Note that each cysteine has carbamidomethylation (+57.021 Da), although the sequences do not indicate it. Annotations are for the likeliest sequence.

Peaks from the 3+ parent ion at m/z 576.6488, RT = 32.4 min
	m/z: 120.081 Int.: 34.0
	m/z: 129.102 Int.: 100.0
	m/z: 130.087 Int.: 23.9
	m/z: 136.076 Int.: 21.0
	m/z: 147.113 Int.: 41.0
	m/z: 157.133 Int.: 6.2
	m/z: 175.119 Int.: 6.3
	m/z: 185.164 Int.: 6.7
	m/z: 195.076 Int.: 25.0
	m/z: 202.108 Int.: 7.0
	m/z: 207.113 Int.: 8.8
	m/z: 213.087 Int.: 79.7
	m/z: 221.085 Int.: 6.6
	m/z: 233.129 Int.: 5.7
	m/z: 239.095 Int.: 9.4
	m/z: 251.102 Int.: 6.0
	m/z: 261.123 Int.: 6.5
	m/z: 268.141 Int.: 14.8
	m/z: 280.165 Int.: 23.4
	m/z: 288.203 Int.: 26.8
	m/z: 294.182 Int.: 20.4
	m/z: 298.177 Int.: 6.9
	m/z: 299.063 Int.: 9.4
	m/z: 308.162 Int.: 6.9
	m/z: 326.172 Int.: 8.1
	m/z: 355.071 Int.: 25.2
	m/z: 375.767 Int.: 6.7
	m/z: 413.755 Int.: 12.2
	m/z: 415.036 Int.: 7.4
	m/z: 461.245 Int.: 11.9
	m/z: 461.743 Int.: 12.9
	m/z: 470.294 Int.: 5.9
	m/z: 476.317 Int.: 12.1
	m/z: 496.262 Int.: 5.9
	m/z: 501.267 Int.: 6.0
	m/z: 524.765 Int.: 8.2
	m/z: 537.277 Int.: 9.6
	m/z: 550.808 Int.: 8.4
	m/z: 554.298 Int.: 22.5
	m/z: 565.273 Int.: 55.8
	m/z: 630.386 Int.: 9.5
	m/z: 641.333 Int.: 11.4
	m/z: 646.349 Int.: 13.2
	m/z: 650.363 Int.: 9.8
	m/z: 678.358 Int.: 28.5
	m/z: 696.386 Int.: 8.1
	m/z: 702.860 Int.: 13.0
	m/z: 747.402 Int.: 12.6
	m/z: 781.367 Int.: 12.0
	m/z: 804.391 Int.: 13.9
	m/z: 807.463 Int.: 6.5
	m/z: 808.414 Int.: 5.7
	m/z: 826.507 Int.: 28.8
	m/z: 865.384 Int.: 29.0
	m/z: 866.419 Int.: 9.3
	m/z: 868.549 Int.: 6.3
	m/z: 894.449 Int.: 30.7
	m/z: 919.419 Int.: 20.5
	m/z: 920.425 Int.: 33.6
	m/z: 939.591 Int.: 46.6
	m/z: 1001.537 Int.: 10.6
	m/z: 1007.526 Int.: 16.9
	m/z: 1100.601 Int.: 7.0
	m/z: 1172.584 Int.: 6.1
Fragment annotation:
- 175.12: y1
- 288.20: y2
- 501.27: y9^2
- 550.81: y10^2
- 1001.54: y9
- 1100.60: y10
Best hit: GDATALVVGADNKVELR
Estimated probability: 90%
Other candidates: none found
Elemental formula: C73H126N22O26 | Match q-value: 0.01

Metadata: Protease used: trypsin. Note that the data were acquired on LTQ Orbitrap Elite with HCD fragmentation.